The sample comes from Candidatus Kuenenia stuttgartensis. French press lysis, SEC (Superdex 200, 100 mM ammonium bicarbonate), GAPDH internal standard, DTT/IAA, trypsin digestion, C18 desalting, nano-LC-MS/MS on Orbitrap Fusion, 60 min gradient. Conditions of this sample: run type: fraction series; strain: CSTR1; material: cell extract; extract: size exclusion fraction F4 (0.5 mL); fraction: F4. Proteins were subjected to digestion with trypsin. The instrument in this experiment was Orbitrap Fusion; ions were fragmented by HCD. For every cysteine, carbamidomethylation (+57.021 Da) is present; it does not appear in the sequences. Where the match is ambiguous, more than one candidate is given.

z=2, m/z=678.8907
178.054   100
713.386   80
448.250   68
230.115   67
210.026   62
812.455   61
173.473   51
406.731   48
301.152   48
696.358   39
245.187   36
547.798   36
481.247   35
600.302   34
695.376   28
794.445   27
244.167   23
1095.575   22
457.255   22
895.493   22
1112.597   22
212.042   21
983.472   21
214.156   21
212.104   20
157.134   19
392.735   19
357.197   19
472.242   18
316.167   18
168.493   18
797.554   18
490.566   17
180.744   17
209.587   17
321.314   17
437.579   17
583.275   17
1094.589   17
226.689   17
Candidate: QITEQLVTQAIL, probability 0.90
Modified residues: none
Calculated mass: 1355.7660 Da
Share of listed intensity explained: 38%
Backbone bonds with an ion: 5 of 11
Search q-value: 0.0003
Peptide ends: one end was not made by the enzyme
Ions assigned: 214.156 a2+; 245.187 y2+; 301.152 internal TQA; 472.242 b4+; 583.275 b5-NH3+; 600.302 b5+; 695.376 b6-H2O+; 696.358 b6-NH3+; 713.386 b6+; 794.445 b7-H2O+; 812.455 b7+; 895.493 b8-H2O+; 1094.589 b10-H2O+; 1095.575 b10-NH3+; 1112.597 b10+